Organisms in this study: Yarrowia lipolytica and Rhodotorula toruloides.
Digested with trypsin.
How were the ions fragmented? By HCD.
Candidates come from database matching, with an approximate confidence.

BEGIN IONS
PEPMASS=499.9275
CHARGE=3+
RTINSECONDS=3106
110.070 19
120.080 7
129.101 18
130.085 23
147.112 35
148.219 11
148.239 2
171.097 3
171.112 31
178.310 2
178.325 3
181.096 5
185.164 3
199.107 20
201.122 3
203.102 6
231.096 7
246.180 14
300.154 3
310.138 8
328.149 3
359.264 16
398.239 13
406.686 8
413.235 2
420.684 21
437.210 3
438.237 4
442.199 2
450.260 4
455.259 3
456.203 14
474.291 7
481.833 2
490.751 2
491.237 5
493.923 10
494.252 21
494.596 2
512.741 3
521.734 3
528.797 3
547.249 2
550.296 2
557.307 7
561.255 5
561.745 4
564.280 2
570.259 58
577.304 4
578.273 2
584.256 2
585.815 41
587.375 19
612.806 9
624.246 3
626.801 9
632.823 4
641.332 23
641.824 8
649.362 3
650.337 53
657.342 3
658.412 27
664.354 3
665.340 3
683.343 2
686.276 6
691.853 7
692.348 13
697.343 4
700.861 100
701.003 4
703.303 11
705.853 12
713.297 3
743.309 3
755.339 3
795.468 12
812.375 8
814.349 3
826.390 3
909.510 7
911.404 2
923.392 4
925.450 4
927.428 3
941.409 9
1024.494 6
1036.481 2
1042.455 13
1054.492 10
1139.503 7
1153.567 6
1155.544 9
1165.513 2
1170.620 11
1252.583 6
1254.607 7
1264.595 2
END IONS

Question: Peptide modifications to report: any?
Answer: Nope.

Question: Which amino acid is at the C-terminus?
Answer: Lysine (K)

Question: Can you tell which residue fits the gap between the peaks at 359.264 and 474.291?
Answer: A residue mass of 115.027, that of aspartate (D), matches the observed gap of 115.027.

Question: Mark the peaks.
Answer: 147.112 y1, 246.180 y2, 359.264 y3, 474.291 y4, 587.375 y5, 658.412 y6, 795.468 y7, 398.239 y7(2+), 909.510 y8, 455.259 y8(2+), 528.797 y9(2+), 557.307 y10(2+), 1170.620 y11, 585.815 y11(2+), 650.337 y12(2+), 700.861 y13(2+), 199.107 b2, 328.149 b3, 703.303 b7, 420.684 b8(2+), 911.404 b9, 456.203 b9(2+), 1024.494 b10, 512.741 b10(2+), 1139.503 b11, 570.259 b11(2+), 1252.583 b12, 626.801 b12(2+), 129.101 y1-H2O, 130.085 y1-NH3, 577.304 y11-NH3(2+), 641.332 y12-H2O(2+), 641.824 y12-NH3(2+), 691.853 y13-H2O(2+), 692.348 y13-NH3(2+), 181.096 b2-H2O, 310.138 b3-H2O, 686.276 b7-NH3, 561.255 b11-H2O(2+), 561.745 b11-NH3(2+), 171.112 a2, 300.154 a3, 493.923 prec-H2O(3+), 494.252 prec-NH3(3+), 203.102 TE-CO internal, 231.096 TE internal, 413.235 AIDL internal, 437.210 HAID internal, 110.070 Imm-H, 120.080 Imm-F

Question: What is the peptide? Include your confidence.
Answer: PTEGGFNHAIDLVK
Probability: 99%
Also possible: -